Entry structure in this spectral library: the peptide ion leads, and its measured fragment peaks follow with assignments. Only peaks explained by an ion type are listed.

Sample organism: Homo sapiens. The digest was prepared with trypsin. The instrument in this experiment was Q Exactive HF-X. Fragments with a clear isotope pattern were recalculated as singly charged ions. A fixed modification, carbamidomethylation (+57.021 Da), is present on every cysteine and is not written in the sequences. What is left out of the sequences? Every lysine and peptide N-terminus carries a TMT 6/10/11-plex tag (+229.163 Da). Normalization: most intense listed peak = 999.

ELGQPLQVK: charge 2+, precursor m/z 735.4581
101.071: 65 (immonium Q)
102.055: 33 (immonium E)
183.150: 40 (internal-PL-CO)
211.145: 32 (internal-PL)
230.171: 999 (whole tag)
331.219: 200 (a1)
339.204: 133 (internal-QPL)
359.214: 552 (b1)
376.277: 571 (y1)
438.272: 39 (internal-PLQV)
444.303: 112 (a2)
472.298: 229 (b2)
475.346: 297 (y2)
529.320: 271 (b3)
586.378: 53 (y3-NH3)
603.405: 197 (y3)
629.384: 305 (a4)
657.379: 681 (b4)
716.491: 59 (y4)
726.456: 28 (precursor-H2O++)
754.433: 33 (b5)
796.518: 27 (y5-NH3)
813.543: 789 (y5)
839.523: 38 (a6)
867.517: 117 (b6)
941.602: 27 (y6)
967.583: 38 (a7)
995.576: 203 (b7)
998.623: 119 (y7)
1094.641: 71 (b8)
1111.710: 116 (y8)
Confidence in the match: 0.99